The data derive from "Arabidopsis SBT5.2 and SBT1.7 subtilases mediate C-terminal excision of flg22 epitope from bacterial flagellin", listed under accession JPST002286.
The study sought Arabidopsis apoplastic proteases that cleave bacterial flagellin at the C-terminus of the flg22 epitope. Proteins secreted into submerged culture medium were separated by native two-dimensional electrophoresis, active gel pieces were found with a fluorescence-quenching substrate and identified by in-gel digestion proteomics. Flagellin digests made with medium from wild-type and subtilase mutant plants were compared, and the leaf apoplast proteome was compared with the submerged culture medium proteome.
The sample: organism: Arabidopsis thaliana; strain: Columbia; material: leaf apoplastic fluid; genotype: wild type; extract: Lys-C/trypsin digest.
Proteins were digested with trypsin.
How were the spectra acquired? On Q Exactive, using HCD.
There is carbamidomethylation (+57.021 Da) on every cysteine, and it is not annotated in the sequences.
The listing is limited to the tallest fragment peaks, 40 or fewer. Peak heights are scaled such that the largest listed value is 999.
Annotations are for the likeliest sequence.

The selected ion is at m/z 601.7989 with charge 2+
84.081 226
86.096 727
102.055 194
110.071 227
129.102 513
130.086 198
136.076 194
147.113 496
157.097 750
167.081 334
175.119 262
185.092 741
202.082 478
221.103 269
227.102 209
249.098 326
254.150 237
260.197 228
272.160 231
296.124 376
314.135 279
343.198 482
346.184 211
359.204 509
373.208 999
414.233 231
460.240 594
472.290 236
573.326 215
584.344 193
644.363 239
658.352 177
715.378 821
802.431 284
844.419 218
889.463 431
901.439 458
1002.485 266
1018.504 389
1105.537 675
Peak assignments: y3 (373.208), a2 (157.097), b2 (185.092), imm(L/I) (86.096), y11 (1105.537), y4 (460.240), y1-H2O (129.102), y1 (147.113), int. SAAL (343.198), y9 (889.463), y10 (1018.504), b3-H2O (296.124), b2-H2O (167.081), y8 (802.431), b3 (314.135), y6 (644.363), int. ALS-H2O (254.150), int. ALS (272.160), imm(K-NH3) (84.081), y5 (573.326), int. PE (227.102), y1-NH3 (130.086), imm(E) (102.055)
Best match: PSESSAALSPEK
ID confidence: firm, 99%
Precursor error: +0.5 ppm; Bonds covered: 9 of 11; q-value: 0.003; Stretches of unproven order: S5-A6, P10-E11